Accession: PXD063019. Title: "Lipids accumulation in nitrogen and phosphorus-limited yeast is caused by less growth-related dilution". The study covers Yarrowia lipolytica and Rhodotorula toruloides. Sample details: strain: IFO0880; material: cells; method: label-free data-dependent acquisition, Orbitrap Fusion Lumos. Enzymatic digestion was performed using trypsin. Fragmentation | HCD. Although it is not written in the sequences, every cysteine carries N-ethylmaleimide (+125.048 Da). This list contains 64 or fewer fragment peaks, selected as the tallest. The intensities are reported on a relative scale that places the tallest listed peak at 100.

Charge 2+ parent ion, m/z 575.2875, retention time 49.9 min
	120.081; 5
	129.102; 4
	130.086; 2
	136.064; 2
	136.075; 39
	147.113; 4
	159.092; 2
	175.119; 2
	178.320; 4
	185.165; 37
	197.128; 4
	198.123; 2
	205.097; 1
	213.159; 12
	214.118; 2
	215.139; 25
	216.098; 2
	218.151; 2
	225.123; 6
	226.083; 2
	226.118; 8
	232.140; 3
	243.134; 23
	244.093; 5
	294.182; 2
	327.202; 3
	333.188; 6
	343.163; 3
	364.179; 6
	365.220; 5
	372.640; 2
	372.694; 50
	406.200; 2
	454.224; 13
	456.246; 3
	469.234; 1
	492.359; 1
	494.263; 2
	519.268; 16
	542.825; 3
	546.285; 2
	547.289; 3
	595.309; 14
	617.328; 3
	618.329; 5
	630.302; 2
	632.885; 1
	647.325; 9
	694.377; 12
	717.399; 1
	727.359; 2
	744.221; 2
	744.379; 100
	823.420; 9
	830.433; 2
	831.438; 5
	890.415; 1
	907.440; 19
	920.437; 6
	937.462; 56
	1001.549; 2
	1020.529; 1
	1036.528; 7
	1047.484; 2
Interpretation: ELYPQWTGR - secure
Precursor mass error: -0.9 ppm
Intensity explained: 58%
Cleavages seen: 8 of 8
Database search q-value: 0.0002
Precursor neutral mass: 1148.560 Da
Identified fragments: 175.119 -> y1, 232.140 -> y2, 333.188 -> y3, 519.268 -> y4, 647.325 -> y5, 744.379 -> y6, 372.694 -> y6++, 907.440 -> y7, 454.224 -> y7++, 1020.529 -> y8, 243.134 -> b2, 406.200 -> b3, 630.302 -> y5-NH3, 727.359 -> y6-NH3, 364.179 -> y6-NH3++, 890.415 -> y7-NH3, 225.123 -> b2-H2O, 215.139 -> a2, 198.123 -> int PQ-CO, 226.118 -> int PQ, 136.075 -> Y immonium, 159.092 -> W immonium